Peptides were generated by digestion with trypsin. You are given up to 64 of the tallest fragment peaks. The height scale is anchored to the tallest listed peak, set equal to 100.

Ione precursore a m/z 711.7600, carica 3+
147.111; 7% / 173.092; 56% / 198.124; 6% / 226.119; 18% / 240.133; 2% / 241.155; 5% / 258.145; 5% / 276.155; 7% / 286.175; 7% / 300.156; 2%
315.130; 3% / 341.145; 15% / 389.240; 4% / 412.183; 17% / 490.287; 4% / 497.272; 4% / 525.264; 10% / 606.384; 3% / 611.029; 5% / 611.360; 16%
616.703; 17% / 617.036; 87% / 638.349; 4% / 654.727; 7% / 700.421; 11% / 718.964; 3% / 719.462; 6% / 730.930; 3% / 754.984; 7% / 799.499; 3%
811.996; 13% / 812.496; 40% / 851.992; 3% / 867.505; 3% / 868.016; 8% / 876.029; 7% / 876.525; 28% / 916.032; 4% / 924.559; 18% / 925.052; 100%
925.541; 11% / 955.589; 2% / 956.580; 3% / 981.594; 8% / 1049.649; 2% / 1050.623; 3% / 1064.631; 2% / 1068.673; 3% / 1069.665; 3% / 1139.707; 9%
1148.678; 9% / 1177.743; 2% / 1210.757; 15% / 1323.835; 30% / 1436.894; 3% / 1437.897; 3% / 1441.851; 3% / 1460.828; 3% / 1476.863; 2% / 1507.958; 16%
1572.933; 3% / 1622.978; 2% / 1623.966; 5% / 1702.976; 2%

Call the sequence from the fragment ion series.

The neutral mass is 2132.258 Da for the 3+ precursor at m/z 711.7600.

The y series is read from the C-terminus and starts from water plus a proton (19.018):
y1 147.111: +128.093 = K
y2 276.155: +129.044 = E
y3 389.240: +113.085 = L/I
y4 490.287: +101.047 = T
y6 700.421: +210.134 = possibly L/I + P
y7 799.499: +99.078 = V
y8 955.589: +156.090 = R
y9 1068.673: +113.084 = L/I
y10 1139.707: +71.034 = A
y11 1210.757: +71.050 = A
y12 1323.835: +113.078 = L/I
y14 1507.958: +184.123 = possibly A + L/I
y15 1622.978: +115.020 = D
Subtract the last y ion from the whole peptide (MH+): 510.29 = a gap (residues unknown)

Series: b; read from: N-terminus; start: a proton (1.007):
b2 173.092: +172.085 = possibly A + T
b3 286.175: +113.083 = L/I

Given the precursor mass, the b ion at 286.175 and the y ion at 1622.978 break bonds that are 225.12 apart: possibly P + Q

The steps fix {172.085}L{225.12}D{184.123}LAALRV{210.134}TLEK, where a mass stands for residues that they leave open. Each L may be isoleucine.

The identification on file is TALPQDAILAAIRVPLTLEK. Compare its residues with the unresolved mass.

172.085 = TA (calculated 172.085)
225.12 = PQ (calculated 225.111)
184.123 = AI (calculated 184.121)
210.134 = PL (calculated 210.137)
Total: 2132.257 Da calculated, 2132.258 Da from the precursor.

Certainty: 99%
Peak assignments: 173.092: b2, 1323.835: y12, 924.559: y17^2, 616.703: y17^3, 412.183: int. PQDA, 1507.958: y14, 341.145: int. PQD, 1210.757: y11, 811.996: y15^2, 700.421: y6, 525.264: int. PQDAI, 1139.707: y10, 147.111: y1, 276.155: y2, 876.029: y16^2, 286.175: b3, 258.145: y2-18, 490.287: y4, 638.349: int. PQDAIL, 916.032: y17-17^2, 389.240: y3, 799.499: y7, 867.505: y16-17^2, 1437.897: y13 isotope, 1068.673: y9, 718.964: y13^2, 315.130: int. QDA, 1436.894: y13, 300.156: int. DAI, 1622.978: y15, 955.589: y8